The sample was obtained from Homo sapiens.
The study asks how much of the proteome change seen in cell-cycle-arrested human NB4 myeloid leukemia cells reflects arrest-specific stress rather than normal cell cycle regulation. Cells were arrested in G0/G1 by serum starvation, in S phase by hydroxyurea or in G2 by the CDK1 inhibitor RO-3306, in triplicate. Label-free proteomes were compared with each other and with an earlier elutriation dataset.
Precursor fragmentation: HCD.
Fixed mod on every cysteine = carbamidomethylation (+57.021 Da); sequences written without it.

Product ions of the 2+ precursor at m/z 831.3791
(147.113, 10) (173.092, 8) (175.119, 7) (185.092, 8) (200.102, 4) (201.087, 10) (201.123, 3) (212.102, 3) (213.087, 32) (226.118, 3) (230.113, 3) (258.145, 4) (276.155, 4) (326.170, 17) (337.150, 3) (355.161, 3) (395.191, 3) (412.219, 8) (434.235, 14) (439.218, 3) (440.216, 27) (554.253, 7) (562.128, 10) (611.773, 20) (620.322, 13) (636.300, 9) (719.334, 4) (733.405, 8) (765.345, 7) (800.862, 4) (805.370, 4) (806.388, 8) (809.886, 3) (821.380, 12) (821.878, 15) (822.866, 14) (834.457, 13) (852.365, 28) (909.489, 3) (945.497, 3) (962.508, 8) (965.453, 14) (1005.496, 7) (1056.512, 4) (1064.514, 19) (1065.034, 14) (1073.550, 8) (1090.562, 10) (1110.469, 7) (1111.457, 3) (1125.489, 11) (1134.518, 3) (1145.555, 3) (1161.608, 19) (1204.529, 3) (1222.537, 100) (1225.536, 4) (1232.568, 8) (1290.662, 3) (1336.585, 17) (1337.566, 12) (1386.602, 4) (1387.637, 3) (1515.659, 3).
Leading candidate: PDINPCLSESDASTR
Confidence: 0.99
Formula: C66H108N20O28S | Calculated mass: 1660.7363 Da | Bond coverage: 11 of 14 | Source protein: Coiled-coil-helix-coiled-coil-helix domain-containing protein 7 (CHCHD7, Q9BUK0) | Precursor neutral mass: 1660.744 Da
Peak assignments:
mz,ion
175.119,y1
185.092,a2
201.123,int(LS)
212.102,int(NP)
213.087,b2
326.170,b3
412.219,a4
434.235,y4
440.216,b4
611.773,y11²⁺
636.300,y6
765.345,y7
822.866,prec-NH3²⁺
852.365,y8
965.453,y9
1125.489,y10
1204.529,y11-H2O
1222.537,y11
1336.585,y12
1386.602,b13